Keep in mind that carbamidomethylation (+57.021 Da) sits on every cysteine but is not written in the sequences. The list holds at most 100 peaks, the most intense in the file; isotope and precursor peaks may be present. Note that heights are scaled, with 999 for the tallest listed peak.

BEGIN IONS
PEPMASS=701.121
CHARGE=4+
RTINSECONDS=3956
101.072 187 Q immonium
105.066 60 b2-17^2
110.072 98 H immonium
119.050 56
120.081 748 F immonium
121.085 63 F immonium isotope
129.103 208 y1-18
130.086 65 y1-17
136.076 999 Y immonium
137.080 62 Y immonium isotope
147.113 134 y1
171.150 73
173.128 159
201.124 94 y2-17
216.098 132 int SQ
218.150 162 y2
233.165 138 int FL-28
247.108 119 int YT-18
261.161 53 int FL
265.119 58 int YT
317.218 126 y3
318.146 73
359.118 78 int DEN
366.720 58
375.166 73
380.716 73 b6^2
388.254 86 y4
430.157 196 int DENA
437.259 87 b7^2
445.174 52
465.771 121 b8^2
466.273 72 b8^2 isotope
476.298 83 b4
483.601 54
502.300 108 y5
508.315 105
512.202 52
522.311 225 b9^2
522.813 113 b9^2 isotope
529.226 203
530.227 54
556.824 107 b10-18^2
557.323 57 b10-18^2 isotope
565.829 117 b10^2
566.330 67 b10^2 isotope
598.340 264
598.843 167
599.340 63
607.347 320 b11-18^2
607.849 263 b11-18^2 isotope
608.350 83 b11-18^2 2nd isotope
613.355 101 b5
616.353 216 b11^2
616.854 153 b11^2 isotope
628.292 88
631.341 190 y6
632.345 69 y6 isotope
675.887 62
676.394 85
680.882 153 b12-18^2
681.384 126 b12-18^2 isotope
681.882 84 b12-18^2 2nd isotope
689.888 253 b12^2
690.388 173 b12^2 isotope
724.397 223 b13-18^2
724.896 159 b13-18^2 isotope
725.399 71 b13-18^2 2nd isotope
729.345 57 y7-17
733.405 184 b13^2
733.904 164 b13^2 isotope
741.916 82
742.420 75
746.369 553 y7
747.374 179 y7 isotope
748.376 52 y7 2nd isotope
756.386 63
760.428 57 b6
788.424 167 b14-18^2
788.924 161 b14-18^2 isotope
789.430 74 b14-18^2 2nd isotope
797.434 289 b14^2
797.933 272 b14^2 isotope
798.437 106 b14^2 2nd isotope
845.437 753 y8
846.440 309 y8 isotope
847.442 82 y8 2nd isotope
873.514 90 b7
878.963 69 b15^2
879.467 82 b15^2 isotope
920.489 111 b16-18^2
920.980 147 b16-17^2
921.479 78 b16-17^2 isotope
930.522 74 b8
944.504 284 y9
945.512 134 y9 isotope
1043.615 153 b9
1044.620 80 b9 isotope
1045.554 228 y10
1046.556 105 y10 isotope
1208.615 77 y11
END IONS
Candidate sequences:
1) KPIHHFLGISTFSQYTVVDENAVAK: confident, 99%
Chemical formula: C129H197N33O37
Calculated monoisotopic mass: 2800.4548 Da
Matched intensity: 87%
Measured neutral mass: 2800.455 Da

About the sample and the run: This sample is of Homo sapiens origin. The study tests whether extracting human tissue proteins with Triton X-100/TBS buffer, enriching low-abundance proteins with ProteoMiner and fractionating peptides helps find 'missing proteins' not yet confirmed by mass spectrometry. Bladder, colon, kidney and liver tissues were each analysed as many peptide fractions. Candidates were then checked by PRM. Recorded for this sample: material: liver tissue; method: LC-MS/MS, Q Exactive HF. The enzyme used for digestion was trypsin. These are HCD spectra.